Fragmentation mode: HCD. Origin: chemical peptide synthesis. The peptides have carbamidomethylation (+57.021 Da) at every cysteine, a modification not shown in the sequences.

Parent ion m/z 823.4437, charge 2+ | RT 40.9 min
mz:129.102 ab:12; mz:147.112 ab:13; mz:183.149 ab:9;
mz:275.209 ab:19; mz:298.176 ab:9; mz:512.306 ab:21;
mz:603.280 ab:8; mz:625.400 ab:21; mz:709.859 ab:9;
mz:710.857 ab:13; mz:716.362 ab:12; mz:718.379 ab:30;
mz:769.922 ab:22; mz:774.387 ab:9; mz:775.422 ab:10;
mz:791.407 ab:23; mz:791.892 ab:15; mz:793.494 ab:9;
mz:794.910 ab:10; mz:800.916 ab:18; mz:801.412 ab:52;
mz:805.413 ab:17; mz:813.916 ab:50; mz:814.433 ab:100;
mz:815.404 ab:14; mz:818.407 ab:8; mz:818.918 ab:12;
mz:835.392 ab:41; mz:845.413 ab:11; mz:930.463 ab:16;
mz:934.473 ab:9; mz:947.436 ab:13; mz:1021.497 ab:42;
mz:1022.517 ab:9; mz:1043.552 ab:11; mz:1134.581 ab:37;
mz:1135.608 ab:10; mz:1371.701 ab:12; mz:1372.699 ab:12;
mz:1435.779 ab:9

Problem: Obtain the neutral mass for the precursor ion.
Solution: Evaluating 2 × (m/z − 1.00728) gives 1644.873 Da.

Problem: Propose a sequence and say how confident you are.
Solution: PLSTLISVGCDLDKK (0.99)

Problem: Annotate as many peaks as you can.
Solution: 147.112 [y_1], 275.209 [y_2], 835.392 [y_7], 934.473 [y_8], 1021.497 [y_9], 1134.581 [y_10], 718.379 [y_13^2], 298.176 [b_3], 512.306 [b_5], 625.400 [b_6], 1371.701 [b_13], 129.102 [y_1-H2O], 709.859 [y_13-NH3^2], 793.494 [b_8-H2O], 183.149 [a_2], 814.433 [prec-H2O^2], 1372.699 [b_13 M+1]

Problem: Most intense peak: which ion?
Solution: What appears at m/z 814.433 is prec-H2O^2, namely the whole peptide after loss of water.

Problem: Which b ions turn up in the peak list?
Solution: b3, b5, b6 and b13.

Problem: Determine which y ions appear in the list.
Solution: y1, y2, y7, y8, y9, y10 and y13.

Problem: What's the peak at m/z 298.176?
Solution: The signal at m/z 298.176 is annotated b_3: the first 3 residues (PLS), charge 1+.